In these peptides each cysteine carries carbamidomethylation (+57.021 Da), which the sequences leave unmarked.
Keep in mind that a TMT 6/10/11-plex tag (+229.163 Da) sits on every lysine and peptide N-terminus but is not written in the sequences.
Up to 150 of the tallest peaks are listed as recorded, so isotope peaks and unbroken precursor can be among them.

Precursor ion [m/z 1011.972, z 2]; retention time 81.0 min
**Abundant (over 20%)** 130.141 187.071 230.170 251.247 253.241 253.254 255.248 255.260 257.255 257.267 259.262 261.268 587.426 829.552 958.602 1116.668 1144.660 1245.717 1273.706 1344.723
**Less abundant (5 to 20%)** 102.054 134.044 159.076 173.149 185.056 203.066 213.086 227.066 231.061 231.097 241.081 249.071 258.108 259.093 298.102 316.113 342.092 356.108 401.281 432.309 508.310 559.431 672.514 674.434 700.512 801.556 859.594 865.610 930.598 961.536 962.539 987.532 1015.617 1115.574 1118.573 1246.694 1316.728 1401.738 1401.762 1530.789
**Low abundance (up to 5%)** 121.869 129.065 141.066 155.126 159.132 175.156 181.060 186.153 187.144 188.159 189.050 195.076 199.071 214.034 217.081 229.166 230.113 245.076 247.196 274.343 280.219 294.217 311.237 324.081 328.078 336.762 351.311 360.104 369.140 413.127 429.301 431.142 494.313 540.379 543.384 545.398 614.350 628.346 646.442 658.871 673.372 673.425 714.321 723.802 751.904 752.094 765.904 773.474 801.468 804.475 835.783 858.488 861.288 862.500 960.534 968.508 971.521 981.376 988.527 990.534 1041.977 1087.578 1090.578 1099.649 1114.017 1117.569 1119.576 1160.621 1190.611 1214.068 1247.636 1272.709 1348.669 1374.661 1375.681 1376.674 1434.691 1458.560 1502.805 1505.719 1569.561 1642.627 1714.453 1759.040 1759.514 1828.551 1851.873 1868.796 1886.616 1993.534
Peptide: KLEEGEEAGEEDDD 99%
Calculated mass: 2021.9319 Da; Share of listed intensity explained: 37%; Bonds covered: 11 of 13; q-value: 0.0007; From protein: Acidic leucine-rich nuclear phosphoprotein 32 family member A/C/D (MGAL_10B035615, A0A8B6EAG8); Order taken from the database: A8-G9, E11-D12
What each peak is:
ion	m/z
immonium E	102.054
tag reporter	130.141
y1	134.044
intact tag	230.170
y2-H2O	231.061
y2	249.071
internal-EAG	258.108
internal-EEG-H2O	298.102
internal-EEG	316.113
internal-EDD-H2O	342.092
internal-EDD	360.104
internal-GEED	431.142
a1	559.431
b1	587.426
b7-H2O++	628.346
a2	672.514
b2	700.512
b10++	765.904
a3	801.556
b3	829.552
a4	930.598
b4	958.602
b5	1015.617
a6	1116.668
b6	1144.660
b7	1273.706
b9	1401.762
a10	1502.805
b10	1530.789

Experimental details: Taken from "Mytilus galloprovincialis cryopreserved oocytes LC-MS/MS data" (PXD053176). Species: Mytilus galloprovincialis. Experimental condition: material: oocytes; multiplexed conditions: seawater control, DMSO 1.5 M, ethylene glycol 1.5 M, each cryoprotectant with flash freezing or monitored slow freezing; fraction: 1. The sample was digested using trypsin. Instrument: LTQ Orbitrap Elite.